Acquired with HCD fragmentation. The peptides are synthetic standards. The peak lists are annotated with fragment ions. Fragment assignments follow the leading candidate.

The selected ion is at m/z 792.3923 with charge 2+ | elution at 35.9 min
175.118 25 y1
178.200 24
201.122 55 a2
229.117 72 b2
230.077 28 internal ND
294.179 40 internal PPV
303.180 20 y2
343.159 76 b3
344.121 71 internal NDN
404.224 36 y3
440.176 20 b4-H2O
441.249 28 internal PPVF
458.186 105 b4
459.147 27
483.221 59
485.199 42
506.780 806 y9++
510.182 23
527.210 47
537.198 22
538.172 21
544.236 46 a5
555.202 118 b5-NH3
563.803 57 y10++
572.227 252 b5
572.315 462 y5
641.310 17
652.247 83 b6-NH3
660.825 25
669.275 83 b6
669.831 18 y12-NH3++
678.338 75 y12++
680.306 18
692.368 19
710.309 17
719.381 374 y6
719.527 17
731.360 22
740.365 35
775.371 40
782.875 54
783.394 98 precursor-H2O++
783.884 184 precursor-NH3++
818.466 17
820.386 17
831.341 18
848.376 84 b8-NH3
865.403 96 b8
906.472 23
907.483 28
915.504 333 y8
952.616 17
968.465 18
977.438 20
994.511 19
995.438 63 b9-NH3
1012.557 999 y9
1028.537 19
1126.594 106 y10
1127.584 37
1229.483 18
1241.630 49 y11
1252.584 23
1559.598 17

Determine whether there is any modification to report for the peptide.
None.

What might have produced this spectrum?
DINDNPPVFPATQR (confidence 0.99)

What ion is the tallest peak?
m/z 1012.557 is identified as y9, representing the last 9 residues (PPVFPATQR), charge 1+.